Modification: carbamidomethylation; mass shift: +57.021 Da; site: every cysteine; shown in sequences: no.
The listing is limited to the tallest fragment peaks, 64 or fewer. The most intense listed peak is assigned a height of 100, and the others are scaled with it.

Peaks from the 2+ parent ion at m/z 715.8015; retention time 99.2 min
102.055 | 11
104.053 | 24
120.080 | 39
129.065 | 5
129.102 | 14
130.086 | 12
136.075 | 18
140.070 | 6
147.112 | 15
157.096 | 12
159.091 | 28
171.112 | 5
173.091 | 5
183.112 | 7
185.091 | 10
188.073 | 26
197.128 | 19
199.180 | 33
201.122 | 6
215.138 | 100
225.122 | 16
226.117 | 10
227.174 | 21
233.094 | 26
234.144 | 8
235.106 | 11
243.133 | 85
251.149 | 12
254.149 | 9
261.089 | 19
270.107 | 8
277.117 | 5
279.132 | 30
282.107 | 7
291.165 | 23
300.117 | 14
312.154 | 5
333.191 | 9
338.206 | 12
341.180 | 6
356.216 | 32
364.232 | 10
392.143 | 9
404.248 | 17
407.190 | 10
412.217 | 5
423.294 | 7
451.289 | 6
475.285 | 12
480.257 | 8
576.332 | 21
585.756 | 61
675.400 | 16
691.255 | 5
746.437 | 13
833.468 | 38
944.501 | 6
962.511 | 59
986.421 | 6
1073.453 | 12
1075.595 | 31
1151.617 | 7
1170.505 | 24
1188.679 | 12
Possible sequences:
  MEPSDFEDFWK (99%)
Elemental formula: C66H87N13O21S; Calculated mass: 1429.5860 Da; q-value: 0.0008; Organism: Brugia malayi; Precursor neutral mass: 1429.588 Da; Order not shown by the fragments: M1-E2, D5-D8
Matched peaks: y1 (147.112) | y2 (333.191) | y3 (480.257) | y7 (986.421) | y8 (1073.453) | y9 (1170.505) | y9 2+ (585.756) | b2 (261.089) | y1-H2O (129.102) | y1-NH3 (130.086) | a2 (233.094) | int PSD-H2O (282.107) | int PSD (300.117) | int DFE (392.143) | int PSDFED (691.255) | imm(E) (102.055) | imm(M) (104.053) | imm(F) (120.080) | imm(W) (159.091)
Probably mixed in: ELLIESAVTALGSK/2 at m/z 715.91, with y2 (234.144) | b2 (243.133) | y3 (291.165) | b3 (356.216) | y4 (404.248) | y5 (475.285) | y6 (576.332) | y7 (675.400) | y8 (746.437) | y9 (833.468) | y10 (962.511) | y11 (1075.595) | y12 (1188.679)

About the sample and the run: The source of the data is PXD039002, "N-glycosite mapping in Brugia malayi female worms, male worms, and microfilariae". Species: Brugia malayi. Sample details: material: microfilariae; time: microfilariae; treatment: PNGase F deglycosylation in 18O water; extract: total tryptic peptides (no enrichment). Proteolysis: trypsin. The peptide ions were fragmented by HCD; the mass spectrometer was Q Exactive.